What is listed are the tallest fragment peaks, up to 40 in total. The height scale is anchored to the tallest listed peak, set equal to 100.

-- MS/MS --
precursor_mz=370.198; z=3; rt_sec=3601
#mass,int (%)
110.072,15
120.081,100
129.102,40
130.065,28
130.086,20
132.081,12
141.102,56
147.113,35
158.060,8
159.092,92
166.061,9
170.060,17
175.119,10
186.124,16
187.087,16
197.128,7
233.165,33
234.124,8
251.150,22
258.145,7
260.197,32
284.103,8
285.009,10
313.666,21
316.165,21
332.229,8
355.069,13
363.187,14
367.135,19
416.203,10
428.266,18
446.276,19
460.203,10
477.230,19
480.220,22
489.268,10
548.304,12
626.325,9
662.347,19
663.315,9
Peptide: (+57.02)-KFIWNSEK (prob. 0.50); or K(+57.02)FIWNSEK (prob. 0.40)
Localization is not certain.
From protein: Sodium/potassium-transporting ATPase subunit beta-1 (Atp1b1, P14094); Species: Mus musculus
Assigned peaks for the first candidate: imm F = 120.081, y1-H2O+ = 129.102, y1-NH3+ = 130.086, y1+ = 147.113, imm W = 159.092, b1+ = 186.124, y2-H2O+ = 258.145, b2-NH3+ = 316.165, y3+ = 363.187, b3-H2O+ = 428.266, b3+ = 446.276, y4-NH3+ = 460.203, y4+ = 477.230, y5+ = 663.315

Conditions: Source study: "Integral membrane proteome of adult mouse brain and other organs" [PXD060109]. The sample derives from Mus musculus. Sample conditions: genotype: wild type; material: forebrain; extract: integral membrane fraction (carbonate-extracted); time: adult. Proteolytic enzyme: trypsin.